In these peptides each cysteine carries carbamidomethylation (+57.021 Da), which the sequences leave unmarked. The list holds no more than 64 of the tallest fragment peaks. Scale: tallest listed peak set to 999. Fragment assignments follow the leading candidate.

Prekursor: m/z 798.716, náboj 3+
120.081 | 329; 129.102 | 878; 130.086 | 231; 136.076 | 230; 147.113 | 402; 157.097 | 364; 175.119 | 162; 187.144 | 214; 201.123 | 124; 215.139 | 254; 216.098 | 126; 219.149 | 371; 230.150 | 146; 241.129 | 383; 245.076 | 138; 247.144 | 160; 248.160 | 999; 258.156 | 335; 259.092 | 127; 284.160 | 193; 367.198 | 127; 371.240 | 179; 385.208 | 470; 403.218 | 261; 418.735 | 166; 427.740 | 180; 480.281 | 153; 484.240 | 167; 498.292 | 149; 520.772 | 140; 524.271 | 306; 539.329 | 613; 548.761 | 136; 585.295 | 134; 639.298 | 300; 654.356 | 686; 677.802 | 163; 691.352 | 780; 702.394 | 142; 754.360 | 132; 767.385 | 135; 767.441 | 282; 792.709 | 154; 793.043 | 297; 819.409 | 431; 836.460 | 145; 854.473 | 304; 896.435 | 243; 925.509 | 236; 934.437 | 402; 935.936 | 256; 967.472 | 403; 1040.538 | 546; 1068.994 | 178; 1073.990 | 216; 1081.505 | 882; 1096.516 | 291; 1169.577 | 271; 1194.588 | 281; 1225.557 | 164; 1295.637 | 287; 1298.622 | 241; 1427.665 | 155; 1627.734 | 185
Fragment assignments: y2 (248.160); y1-H2O (129.102); b6 (654.356); b5 (539.329); b10 (1040.538); y8 (967.472); y1 (147.113); b2-NH3 (241.129); b2 (258.156); imm F (120.081); y4 (524.271); b8 (854.473); y5 (639.298); precursor-NH3 3+ (793.043); y9 (1096.516); b7 (767.441); b11 (1169.577); b17 2+ (935.936); y7 (896.435); b12 (1298.622); b9 (925.509); y1-NH3 (130.086); b19 2+ (1073.990); b15 (1627.734); b8 2+ (427.740); y19 2+ (1068.994); y8 2+ (484.240); b8-H2O 2+ (418.735); y10 (1225.557); y11 2+ (677.802); b13 (1427.665); precursor-H2O 3+ (792.709); y2-H2O (230.150); b8-H2O (836.460); b10 2+ (520.772); internal DE (245.076); y9 2+ (548.761); b11 2+ (585.295); internal EE (259.092); internal LS (201.123)
Top candidate: TRPLADLSADEEEAEKDFETK [0.99]
Molecular formula: C101H160N26O41 | Matched intensity: 63% | Bond coverage: 16 of 20 | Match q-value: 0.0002 | Precursor neutral mass: 2393.126 Da

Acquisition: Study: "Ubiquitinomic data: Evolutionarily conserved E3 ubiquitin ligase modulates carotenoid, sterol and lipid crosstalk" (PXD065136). Sample source (organism): Phaffia rhodozyma. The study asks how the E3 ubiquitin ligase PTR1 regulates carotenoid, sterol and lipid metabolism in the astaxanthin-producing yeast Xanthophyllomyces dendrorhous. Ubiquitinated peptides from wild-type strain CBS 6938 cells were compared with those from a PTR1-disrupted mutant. Conditions of this sample: strain: CBS 6938; material: cells; time: 12 h culture; extract: K-ε-GG ubiquitin remnant peptide enrichment. Protein cleavage by trypsin. MS instrument: Q Exactive HF-X | fragmentation: HCD.